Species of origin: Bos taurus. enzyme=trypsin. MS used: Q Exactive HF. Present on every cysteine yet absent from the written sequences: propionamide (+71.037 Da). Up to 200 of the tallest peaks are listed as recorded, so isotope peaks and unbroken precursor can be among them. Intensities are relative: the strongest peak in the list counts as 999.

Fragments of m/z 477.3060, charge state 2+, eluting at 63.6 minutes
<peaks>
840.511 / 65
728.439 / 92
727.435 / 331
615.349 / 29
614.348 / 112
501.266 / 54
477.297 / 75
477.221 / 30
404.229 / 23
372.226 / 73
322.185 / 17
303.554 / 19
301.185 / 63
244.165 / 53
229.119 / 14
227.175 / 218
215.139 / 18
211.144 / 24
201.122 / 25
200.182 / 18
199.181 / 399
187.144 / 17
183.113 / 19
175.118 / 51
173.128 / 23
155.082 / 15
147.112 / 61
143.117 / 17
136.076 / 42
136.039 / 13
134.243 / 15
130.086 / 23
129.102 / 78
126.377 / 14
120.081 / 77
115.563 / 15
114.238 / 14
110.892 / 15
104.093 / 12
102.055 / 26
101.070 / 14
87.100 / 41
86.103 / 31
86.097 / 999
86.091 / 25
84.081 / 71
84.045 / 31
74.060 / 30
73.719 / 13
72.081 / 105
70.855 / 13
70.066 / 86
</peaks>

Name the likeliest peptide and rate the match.
ILLLEAGPK
Certainty: 99%

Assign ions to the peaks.
147.112 is y1; 244.165 is y2; 301.185 is y3; 372.226 is y4; 501.266 is y5; 614.348 is y6; 727.435 is y7; 840.511 is y8; 227.175 is b2; 129.102 is y1-H2O; 130.086 is y1-NH3; 199.181 is a2; 155.082 is int GP; 70.066 is immonium P; 84.045 is immonium E-H2O; 84.081 is immonium K-NH3; 86.097 is immonium L/I; 102.055 is immonium E; 87.100 is immonium L/I 13C; 200.182 is a2 13C; 615.349 is y6 13C; 728.439 is y7 13C

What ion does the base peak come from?
The m/z 86.097 peak is immonium L/I, meaning the immonium ion of leucine or isoleucine.

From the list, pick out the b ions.
b2.

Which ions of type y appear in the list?
y1, y2, y3, y4, y5, y6, y7 and y8.

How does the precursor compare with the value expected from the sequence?
The expected m/z is 477.3051, making the error +1.8 ppm.